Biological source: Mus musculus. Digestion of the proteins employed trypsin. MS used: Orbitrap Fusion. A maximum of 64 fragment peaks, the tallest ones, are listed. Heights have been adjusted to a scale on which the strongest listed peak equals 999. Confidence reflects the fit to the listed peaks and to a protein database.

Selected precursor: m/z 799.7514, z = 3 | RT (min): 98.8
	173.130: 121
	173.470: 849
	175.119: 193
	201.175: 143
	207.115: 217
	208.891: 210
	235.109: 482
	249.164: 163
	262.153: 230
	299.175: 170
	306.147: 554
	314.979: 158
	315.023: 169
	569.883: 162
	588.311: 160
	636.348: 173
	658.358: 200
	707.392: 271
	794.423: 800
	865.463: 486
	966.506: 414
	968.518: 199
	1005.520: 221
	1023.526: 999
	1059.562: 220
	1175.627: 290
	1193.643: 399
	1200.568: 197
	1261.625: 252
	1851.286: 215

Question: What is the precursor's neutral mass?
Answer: It comes to 2396.232 Da, via (m/z − 1.00728) × 3.

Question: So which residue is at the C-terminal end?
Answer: R (arginine).

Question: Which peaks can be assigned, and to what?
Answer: 175.119 y1 +R, 262.153 y2 +S, 636.348 y5 +QFV, 707.392 y6 +A, 794.423 y7 +S, 865.463 y8 +A, 966.506 y9 +T, 1023.526 y10 +G, 1193.643 y12 +GL, 968.518 y19^2, 235.109 b2 +SF, 306.147 b3 +A, 1005.520 y10-18, 1175.627 y12-18, 588.311 y12-18^2, 658.358 b7-18, 207.115 a2, 299.175 int. IQG

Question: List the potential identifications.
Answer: SFAVGTLAESIQGLGTASAQFVSR
Estimated confidence: 99%

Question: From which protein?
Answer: Importin-4 (Ipo4, Q8VI75), residues 877 to 900.

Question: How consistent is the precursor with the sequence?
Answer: From the calculated m/z, 799.7518, an error of -0.5 ppm follows.